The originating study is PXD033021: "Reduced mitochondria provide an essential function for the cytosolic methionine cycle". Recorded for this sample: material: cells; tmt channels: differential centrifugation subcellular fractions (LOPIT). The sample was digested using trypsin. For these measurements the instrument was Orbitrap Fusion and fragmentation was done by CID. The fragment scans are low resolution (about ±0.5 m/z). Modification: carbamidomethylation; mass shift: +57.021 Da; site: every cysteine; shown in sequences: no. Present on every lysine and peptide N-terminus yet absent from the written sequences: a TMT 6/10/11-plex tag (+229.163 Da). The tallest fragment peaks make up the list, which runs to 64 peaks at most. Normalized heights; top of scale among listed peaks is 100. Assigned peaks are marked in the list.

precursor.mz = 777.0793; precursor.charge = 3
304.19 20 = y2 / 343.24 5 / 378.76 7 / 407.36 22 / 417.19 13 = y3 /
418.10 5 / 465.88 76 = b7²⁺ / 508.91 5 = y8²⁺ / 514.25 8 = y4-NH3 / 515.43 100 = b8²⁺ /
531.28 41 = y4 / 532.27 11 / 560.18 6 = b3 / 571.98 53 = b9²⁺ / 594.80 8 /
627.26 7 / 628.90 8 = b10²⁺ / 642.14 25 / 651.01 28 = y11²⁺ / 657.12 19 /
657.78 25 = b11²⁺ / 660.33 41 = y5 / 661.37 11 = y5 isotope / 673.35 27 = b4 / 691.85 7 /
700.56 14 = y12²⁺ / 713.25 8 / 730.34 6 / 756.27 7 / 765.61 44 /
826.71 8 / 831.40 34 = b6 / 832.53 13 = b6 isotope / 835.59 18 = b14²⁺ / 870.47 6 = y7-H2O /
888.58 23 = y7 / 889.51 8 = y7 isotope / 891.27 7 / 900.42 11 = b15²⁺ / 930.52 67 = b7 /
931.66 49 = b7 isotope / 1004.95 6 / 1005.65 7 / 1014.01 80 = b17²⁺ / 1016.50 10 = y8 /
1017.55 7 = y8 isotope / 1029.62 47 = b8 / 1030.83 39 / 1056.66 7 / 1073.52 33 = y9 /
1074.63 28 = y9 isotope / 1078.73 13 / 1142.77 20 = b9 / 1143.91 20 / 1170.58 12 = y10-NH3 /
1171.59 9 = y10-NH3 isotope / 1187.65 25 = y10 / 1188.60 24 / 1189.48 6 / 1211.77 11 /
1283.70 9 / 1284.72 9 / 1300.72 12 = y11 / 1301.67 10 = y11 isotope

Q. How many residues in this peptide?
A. A total of 19 residues.

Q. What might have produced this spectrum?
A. ESNITGVVINGQDIENLER
Estimated confidence: 99%

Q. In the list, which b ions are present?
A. b3, b4, b6, b7, b8, b9, b10, b11, b14, b15 and b17.

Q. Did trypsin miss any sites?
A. No missed sites.